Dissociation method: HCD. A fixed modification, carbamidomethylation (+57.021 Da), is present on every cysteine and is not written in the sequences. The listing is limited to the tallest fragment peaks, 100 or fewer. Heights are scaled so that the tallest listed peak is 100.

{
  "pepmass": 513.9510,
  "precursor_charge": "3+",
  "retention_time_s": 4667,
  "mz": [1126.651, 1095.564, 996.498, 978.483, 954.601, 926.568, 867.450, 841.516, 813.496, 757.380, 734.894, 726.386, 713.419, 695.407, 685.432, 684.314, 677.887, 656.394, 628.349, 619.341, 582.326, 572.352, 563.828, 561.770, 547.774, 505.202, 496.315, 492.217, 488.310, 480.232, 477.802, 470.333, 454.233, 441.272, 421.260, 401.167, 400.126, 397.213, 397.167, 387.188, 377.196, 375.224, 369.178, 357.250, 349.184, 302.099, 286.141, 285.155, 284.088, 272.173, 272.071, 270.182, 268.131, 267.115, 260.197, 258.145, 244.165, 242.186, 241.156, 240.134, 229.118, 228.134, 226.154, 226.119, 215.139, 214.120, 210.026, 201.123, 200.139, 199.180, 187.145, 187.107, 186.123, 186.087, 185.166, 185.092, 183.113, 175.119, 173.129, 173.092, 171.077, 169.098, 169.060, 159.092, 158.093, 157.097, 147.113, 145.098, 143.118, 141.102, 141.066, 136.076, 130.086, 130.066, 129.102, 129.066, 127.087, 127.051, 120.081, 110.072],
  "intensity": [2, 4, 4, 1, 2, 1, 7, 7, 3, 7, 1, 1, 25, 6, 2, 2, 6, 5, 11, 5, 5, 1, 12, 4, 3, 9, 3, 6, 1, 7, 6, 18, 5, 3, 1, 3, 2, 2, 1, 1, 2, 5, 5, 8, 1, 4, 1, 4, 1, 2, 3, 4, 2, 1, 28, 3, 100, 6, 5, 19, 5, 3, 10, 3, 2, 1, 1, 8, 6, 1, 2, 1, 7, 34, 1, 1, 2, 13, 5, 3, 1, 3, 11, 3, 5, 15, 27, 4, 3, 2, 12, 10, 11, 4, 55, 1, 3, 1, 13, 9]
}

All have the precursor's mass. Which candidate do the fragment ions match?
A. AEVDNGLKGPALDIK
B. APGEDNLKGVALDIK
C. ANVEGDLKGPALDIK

C fits best. A count of matched b and y ions gives 11 for A, 7 for B and 17 for C.

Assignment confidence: very strong
Peaks accounted for: 147.113 = y(1)+, 260.197 = y(2)+, 375.224 = y(3)+, 488.310 = y(4)+, 656.394 = y(6)+, 713.419 = y(7)+, 841.516 = y(8)+, 421.260 = y(8)++, 954.601 = y(9)+, 477.802 = y(9)++, 1126.651 = y(11)+, 563.828 = y(11)++, 628.349 = y(12)++, 677.887 = y(13)++, 734.894 = y(14)++, 186.087 = b(2)+, 285.155 = b(3)+, 129.102 = y(1)-H2O+, 130.086 = y(1)-NH3+, 242.186 = y(2)-H2O+, 695.407 = y(7)-H2O+, 619.341 = y(12)-H2O++, 726.386 = y(14)-NH3++, 169.060 = b(2)-NH3+, 268.131 = b(3)-NH3+, 397.167 = b(4)-NH3+, 158.093 = a(2)+, 226.119 = int(GPA), 284.088 = int(EGD-H2O), 286.141 = int(VEG), 302.099 = int(EGD), 401.167 = int(VEGD)